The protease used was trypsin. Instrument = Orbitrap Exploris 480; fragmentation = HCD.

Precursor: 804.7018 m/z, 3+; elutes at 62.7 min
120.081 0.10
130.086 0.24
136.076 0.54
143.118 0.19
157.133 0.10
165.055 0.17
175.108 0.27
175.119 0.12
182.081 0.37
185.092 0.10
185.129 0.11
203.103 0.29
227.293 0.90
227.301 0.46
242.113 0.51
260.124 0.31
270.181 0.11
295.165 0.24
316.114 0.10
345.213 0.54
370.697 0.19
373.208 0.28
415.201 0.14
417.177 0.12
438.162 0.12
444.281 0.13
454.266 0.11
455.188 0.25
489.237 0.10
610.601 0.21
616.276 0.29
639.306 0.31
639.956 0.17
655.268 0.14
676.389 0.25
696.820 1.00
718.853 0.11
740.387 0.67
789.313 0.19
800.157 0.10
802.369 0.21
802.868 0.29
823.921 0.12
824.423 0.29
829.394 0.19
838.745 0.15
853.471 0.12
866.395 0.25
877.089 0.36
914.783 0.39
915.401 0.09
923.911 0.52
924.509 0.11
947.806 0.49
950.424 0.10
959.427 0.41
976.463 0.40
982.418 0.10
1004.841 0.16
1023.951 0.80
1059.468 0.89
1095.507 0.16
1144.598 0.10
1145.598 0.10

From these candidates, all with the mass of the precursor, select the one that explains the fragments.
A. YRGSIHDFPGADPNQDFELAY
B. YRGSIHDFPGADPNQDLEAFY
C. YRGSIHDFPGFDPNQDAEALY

YRGSIHDFPGFDPNQDAEALY, listed as C. b and y ions that find a matching peak: 6 for A, 4 for B and 13 for C.

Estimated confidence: 99%
Peak assignments:
b12++: 696.82
b19++: 1059.47
b18++: 1023.95
Y immonium: 136.08
b16++: 923.91
b17++: 959.43
b8: 976.46
y1: 182.08
b11++: 639.31
b14++ isotope: 802.87
b15++: 866.40
DPNQ internal: 455.19
y2: 295.17
b14++: 802.37
b7: 829.39
b7++: 415.20
PNQDAE internal: 655.27
DFPG internal: 417.18
DAE internal: 316.11
F immonium: 120.08
b17-H2O++: 950.42
b16-NH3++: 915.40